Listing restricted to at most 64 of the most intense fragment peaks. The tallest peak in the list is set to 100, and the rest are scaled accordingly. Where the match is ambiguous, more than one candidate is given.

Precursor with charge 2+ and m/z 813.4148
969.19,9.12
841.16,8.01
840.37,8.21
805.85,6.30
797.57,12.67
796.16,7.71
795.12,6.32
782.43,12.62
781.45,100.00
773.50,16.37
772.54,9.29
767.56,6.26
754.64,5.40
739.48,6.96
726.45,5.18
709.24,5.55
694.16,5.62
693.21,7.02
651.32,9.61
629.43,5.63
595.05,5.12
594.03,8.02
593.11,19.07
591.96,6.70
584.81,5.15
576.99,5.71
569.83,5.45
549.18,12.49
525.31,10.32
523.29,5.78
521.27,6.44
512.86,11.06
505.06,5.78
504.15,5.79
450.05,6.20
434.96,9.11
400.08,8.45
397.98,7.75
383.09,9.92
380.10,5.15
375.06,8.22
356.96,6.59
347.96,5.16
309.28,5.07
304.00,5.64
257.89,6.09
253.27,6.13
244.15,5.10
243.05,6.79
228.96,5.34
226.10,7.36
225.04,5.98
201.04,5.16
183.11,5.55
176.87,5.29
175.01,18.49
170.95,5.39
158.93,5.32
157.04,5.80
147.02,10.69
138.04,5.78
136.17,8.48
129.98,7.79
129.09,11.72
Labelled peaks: {"175.01": "y1 +R", "400.08": "y3 +PQ", "593.11": "b5", "157.04": "y1-18", "383.09": "y3-17", "129.09": "a1", "450.05": "a4", "594.03": "b5 isotope"}
Peptide call: RLAHDEFPM(+15.99)LPQR [0.90]
PTMs: oxidation on M9
Elemental formula: C71H112N22O20S
Share of listed intensity explained: 15%
Cleavages seen: 3 of 12
From protein: Spectrin alpha chain, erythrocytic 1 (SPTA1, P02549)
Taxon: Homo sapiens
Observed mass: 1624.815 Da

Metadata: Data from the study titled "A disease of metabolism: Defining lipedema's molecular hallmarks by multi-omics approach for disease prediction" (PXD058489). The sample was taken from Homo sapiens. Recorded for this sample: run type: fraction series; material: subcutaneous adipose tissue; fraction: gel slice 1. Digestion enzyme: trypsin. The measurements were made on Orbitrap Fusion Lumos. Fragment m/z values are accurate only to about 0.5.